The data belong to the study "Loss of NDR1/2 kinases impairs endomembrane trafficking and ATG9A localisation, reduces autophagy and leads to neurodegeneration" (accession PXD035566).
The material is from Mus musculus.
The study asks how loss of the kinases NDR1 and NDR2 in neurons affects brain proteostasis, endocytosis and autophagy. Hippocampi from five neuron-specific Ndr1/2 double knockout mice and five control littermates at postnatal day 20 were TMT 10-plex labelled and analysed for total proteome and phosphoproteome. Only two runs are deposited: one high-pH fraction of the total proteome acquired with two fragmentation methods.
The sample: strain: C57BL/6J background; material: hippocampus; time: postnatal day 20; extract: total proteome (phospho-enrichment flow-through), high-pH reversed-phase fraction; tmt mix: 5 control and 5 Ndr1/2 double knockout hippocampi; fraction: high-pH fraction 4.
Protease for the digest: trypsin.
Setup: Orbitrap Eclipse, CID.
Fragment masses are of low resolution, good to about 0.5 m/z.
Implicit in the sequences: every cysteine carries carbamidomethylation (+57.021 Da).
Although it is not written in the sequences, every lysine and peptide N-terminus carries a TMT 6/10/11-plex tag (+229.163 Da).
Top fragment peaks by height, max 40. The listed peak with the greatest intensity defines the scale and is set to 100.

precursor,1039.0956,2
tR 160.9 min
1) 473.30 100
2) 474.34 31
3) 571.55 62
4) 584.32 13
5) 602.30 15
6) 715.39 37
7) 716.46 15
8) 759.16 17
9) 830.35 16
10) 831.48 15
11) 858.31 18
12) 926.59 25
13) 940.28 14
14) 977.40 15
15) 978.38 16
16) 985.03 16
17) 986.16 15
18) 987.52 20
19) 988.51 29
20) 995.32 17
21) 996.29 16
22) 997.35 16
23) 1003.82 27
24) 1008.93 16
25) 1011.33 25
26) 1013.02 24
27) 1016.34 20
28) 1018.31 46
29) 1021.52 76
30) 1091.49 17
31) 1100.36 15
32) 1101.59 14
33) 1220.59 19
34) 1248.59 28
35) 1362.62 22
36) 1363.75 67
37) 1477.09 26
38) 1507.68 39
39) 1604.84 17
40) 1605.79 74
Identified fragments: 473.30 is y2 +PK; 602.30 is y3 +E; 715.39 is y4 +I; 830.35 is y5 +D; 977.40 is y6 +F; 987.52 is b7; 1362.62 is b10 +LFD; 1604.84 is b12 +IE; 584.32 is y3-H2O; 474.34 is y2 13C; 716.46 is y4 13C
Best candidate: LLDSTVELFDIEPK [secure]
Monoisotopic mass: 2076.1760 Da; Explained intensity: 27%; Cleavages seen: 6 of 13; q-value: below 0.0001; Neutral mass: 2076.177 Da; Order not shown by the fragments: L1-E7, P13-K14